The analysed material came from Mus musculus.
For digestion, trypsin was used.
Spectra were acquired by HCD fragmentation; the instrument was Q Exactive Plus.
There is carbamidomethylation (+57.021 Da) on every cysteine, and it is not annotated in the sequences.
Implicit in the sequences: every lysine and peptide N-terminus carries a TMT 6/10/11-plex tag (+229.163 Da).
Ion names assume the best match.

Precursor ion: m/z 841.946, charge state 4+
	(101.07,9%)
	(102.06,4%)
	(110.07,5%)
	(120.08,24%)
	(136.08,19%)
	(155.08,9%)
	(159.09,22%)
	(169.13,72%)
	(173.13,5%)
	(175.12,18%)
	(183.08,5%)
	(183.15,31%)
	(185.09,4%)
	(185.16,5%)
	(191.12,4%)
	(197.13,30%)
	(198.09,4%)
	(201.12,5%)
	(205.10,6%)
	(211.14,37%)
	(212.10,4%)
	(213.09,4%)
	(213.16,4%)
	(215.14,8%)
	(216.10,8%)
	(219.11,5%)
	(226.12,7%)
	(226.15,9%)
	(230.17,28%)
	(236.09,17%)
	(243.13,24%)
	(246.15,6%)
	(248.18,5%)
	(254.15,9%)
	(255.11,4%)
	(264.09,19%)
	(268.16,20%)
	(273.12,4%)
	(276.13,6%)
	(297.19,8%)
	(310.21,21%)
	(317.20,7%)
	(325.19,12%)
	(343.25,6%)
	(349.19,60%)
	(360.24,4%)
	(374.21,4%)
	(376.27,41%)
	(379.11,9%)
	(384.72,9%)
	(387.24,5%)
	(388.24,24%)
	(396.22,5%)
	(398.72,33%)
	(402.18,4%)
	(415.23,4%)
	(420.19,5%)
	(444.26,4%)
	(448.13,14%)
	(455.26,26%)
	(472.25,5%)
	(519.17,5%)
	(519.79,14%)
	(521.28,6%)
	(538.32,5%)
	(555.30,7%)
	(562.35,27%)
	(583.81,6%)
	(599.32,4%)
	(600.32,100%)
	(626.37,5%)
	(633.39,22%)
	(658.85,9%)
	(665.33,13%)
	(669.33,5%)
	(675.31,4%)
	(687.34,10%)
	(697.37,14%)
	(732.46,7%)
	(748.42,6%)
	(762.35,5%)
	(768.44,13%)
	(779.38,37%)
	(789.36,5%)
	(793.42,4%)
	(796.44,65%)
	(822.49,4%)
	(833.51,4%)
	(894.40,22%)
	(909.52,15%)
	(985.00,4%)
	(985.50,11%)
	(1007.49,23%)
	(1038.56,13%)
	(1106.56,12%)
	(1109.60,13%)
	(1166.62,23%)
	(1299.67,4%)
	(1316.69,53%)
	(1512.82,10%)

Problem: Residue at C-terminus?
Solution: That is arginine (R).

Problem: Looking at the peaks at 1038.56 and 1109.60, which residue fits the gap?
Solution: Delta = 71.04; match: alanine (A) (residue mass 71.04).

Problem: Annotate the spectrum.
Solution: [(175.12, "y1+"), (246.15, "y2+"), (374.21, "y3+"), (521.28, "y4+"), (665.33, "y6+"), (779.38, "y7+"), (894.40, "y8+"), (1007.49, "y9+"), (1106.56, "y10+"), (1316.69, "y12+"), (658.85, "y12++"), (1512.82, "y14+"), (317.20, "b1+"), (388.24, "b2+"), (600.32, "b4+"), (697.37, "b5+"), (796.44, "b6+"), (909.52, "b7+"), (1038.56, "b8+"), (1109.60, "b9+"), (1166.62, "b10+"), (762.35, "y7-NH3+"), (1299.67, "y12-NH3+"), (360.24, "a2+"), (768.44, "a6+"), (226.12, "int(AGP)"), (254.15, "int(GPV)"), (255.11, "int(GSQ-H2O)"), (268.16, "int(PVA)"), (273.12, "int(GSQ)"), (276.13, "int(AFG)"), (310.21, "int(PVL)"), (325.19, "int(QPV)"), (415.23, "int(PVAF)"), (420.19, "int(FGSQ)"), (472.25, "int(PVAFG)"), (538.32, "int(PLVLD)"), (101.07, "imm Q"), (102.06, "imm E"), (120.08, "imm F"), (230.17, "whole tag")]

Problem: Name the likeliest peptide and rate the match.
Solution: {"SAPDPVLEAGPVAFGSQPVPLVLDNGSFQAR": "99%"}

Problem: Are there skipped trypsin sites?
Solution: No site was missed.

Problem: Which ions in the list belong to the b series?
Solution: b1, b2, b4, b5, b6, b7, b8, b9 and b10.

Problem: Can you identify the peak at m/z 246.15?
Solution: Peak m/z 246.15 -> y2+: the last 2 residues (AR), charge 1+.

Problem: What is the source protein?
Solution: Actin-related protein 5 (Actr5, Q80US4), residues 13 to 43.